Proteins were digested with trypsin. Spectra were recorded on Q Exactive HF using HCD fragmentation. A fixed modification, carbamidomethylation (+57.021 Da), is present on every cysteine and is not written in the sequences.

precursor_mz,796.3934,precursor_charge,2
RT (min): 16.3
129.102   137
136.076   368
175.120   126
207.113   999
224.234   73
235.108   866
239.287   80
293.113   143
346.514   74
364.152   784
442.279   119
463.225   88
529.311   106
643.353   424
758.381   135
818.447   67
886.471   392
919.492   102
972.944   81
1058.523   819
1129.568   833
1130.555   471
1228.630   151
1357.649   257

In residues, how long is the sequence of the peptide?
Length: 15 residues.

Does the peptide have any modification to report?
No, there is none to report.

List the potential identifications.
AYEVAGDKDNSPVAR 0.99

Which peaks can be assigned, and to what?
175.120	y1
442.279	y4
529.311	y5
643.353	y6
758.381	y7
886.471	y8
1058.523	y10
1129.568	y11
1228.630	y12
235.108	b2
364.152	b3
463.225	b4
207.113	a2
293.113	int(YE)
136.076	immonium Y

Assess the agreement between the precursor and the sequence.
The calculated m/z comes out at 796.3892, for an error of +5.3 ppm.

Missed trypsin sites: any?
1 altogether: after K8.